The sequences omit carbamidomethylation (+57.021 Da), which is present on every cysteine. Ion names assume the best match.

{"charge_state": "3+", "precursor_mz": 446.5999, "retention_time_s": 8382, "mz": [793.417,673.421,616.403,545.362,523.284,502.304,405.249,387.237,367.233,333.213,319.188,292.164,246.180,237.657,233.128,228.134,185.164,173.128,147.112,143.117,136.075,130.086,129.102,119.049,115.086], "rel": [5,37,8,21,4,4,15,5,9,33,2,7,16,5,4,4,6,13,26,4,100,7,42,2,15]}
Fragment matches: 147.112 y1 +K, 246.180 y2 +V, 333.213 y3 +S, 545.362 y5 +VI, 616.403 y6 +A, 673.421 y7 +G, 292.164 b2 +YK, 405.249 b3 +L, 502.304 b4 +P, 793.417 b7 +YGA, 129.102 y1-H2O, 130.086 y1-NH3, 387.237 b3-H2O, 228.134 internal GAV, 136.075 imm Y
Proposed peptides:
  YKLPYGAVISVK, 0.99
Modified residues: none | Calculated monoisotopic mass: 1336.7755 Da | Bond coverage: 9 of 11 | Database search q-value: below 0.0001 | Protein: DNA-directed RNA polymerase subunit beta' (rpoC, Q88QP1)

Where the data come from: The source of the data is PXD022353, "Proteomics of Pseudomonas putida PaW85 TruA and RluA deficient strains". The sample under study is from Pseudomonas putida KT2440. Recorded for this sample: strain: PaW85 (KT2440 isogenic); material: whole cells; genotype: truA deletion; medium: M9 glucose + casamino acids; time: mid-log phase. The protease used was trypsin. The mass spectrometer used for acquisition was LTQ Orbitrap XL.